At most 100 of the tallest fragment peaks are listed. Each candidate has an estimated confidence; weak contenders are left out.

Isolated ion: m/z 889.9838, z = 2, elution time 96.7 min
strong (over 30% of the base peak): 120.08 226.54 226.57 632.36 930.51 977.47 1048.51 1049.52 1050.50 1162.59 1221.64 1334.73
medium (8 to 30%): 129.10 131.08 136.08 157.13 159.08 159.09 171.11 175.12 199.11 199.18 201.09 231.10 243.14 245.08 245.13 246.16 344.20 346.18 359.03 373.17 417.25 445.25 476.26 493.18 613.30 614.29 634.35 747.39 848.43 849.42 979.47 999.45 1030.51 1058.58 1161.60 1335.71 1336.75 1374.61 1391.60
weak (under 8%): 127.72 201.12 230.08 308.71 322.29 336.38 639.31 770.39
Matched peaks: 120.08 is imm(F); 136.08 is imm(Y); 159.09 is imm(W); 171.11 is a2; 175.12 is y1; 199.11 is b2; 344.20 is internal PFV; 346.18 is b3; 417.25 is a4; 445.25 is b4; 930.51 is y8; 1058.58 is y9; 1221.64 is y10; 1334.73 is y11
Shortlist:
1. TPFVIYQGAWSILQR | 0.99
Chemical formula: C85H127N21O21; Calculated mass: 1777.9515 Da; Matched intensity: 28%; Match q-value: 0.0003; Measured neutral mass: 1777.953 Da; Order not shown by the fragments: T1-P2, G8-Q14
Probable co-eluting peptide: IENQQGVDNFDEILAETDGVMVAR (3+, m/z 888.43): 243.14 is b2; 246.16 is y2; 476.26 is y4; 632.36 is y6; 747.39 is y7; 848.43 is y8; 977.47 is y9; 1048.51 is y10; 1161.60 is y11

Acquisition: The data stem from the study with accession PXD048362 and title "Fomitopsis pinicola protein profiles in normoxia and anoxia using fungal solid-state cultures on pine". This one is from Fomitopsis pinicola. Digestion of the proteins employed trypsin. Measurements were performed with Orbitrap Exploris 480 as the instrument.